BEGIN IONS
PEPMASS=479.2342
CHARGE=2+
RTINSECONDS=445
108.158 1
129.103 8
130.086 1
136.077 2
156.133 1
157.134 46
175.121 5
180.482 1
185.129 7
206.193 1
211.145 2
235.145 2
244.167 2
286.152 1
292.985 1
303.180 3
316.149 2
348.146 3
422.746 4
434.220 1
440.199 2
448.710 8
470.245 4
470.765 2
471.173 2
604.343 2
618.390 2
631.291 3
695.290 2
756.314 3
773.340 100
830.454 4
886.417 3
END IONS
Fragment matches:
175.121  y1 +R
773.340  y6
886.417  y7 +I
185.129  b2 +AI
756.314  y6-NH3
157.134  a2
Putative IDs: {"AIHMESNR": "65%"}
Measured neutral mass: 956.454 Da

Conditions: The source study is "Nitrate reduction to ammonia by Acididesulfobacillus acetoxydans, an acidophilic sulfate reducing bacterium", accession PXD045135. The origin of the sample is Acididesulfobacillus acetoxydans. Sample conditions: strain: DSM 29876; material: cells; medium: anoxic basal medium with glycerol and yeast extract; time: mid-exponential phase; treatment: sulfate as electron acceptor (20 mM sulfate). Peptides were produced with trypsin as the protease. Spectra were acquired by HCD fragmentation; the instrument was Orbitrap Exploris 480.